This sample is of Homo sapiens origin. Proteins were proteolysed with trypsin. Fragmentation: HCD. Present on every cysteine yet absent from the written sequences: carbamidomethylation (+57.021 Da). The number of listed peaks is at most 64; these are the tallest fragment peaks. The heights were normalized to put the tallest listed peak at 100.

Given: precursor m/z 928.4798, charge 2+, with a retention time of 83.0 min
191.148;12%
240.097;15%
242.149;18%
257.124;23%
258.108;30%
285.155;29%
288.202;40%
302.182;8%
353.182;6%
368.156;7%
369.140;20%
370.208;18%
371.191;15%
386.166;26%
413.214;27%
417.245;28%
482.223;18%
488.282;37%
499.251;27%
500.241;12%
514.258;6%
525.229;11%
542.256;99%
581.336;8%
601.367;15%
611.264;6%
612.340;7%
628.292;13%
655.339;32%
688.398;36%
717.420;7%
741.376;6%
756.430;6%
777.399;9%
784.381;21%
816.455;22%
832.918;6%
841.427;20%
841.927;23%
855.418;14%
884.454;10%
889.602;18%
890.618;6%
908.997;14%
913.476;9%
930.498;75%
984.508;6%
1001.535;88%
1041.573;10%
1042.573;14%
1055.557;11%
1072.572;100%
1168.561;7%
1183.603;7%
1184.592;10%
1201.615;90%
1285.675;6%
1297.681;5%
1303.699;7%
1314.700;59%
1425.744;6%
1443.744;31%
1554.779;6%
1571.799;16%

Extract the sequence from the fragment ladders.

Since the precursor at m/z 928.4798 has charge 2+, its neutral mass is 1854.945 Da.

y series | from C-terminus | start H2O + H+ (19.018):
y2 288.202: +269.184 = a gap consistent with L/I + R
y3 417.245: +129.043 = E
y4 488.282: +71.037 = A
y5 601.367: +113.085 = L/I
y6 688.398: +87.031 = S
y7 816.455: +128.057 = Q
y8 930.498: +114.043 = N
y9 1001.535: +71.037 = A
y10 1072.572: +71.037 = A
y11 1201.615: +129.043 = E
y12 1314.700: +113.085 = L/I
y13 1443.744: +129.044 = E
y14 1571.799: +128.055 = Q
Last y ion to whole peptide (MH+): 284.15 = a gap consistent with Q + R

The b ladder begins at 1.007 (a proton) and is read from the N-terminus:
b2 285.155: +284.148 = a gap consistent with Q + R
b3 413.214: +128.059 = Q
b4 542.256: +129.042 = E
b5 655.339: +113.083 = L/I
b6 784.381: +129.042 = E
b7 855.418: +71.037 = A
b? 1168.561: +313.143 = an unassigned stretch

Sequence with mass gaps: <284.148>QELEAANQSLAE<269.184>. Leu and Ile weigh the same, so both are written L.

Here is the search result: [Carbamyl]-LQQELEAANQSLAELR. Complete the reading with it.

284.148: [Carbamyl]-LQ, 284.148 by calculation
269.184: LR, 269.185 by calculation
Whole peptide: calculated 1854.944 Da, measured 1854.945.

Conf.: 99%
Matched peaks: {"288.202": "y2 +LR", "417.245": "y3 +E", "488.282": "y4 +A", "601.367": "y5 +L", "688.398": "y6 +S", "816.455": "y7 +Q", "930.498": "y8 +N", "1001.535": "y9 +A", "1072.572": "y10 +A", "1201.615": "y11 +E", "1314.700": "y12 +L", "1443.744": "y13 +E", "1571.799": "y14 +Q", "285.155": "b2 +[Carbamyl]-LQ", "413.214": "b3 +Q", "542.256": "b4 +E", "655.339": "b5 +L", "784.381": "b6 +E", "855.418": "b7 +A", "1168.561": "b10 +ANQ", "913.476": "y8-NH3", "984.508": "y9-NH3", "1183.603": "y11-H2O", "1184.592": "y11-NH3", "1297.681": "y12-NH3", "1554.779": "y14-NH3", "777.399": "y14-H2O++", "841.427": "y15-H2O++", "841.927": "y15-NH3++", "525.229": "b4-NH3", "514.258": "a4", "240.097": "int QE-H2O", "257.124": "int QQ", "258.108": "int QE", "353.182": "int QEL-H2O", "368.156": "int QQE-H2O", "371.191": "int QEL", "386.166": "int QQE", "499.251": "int QQEL"}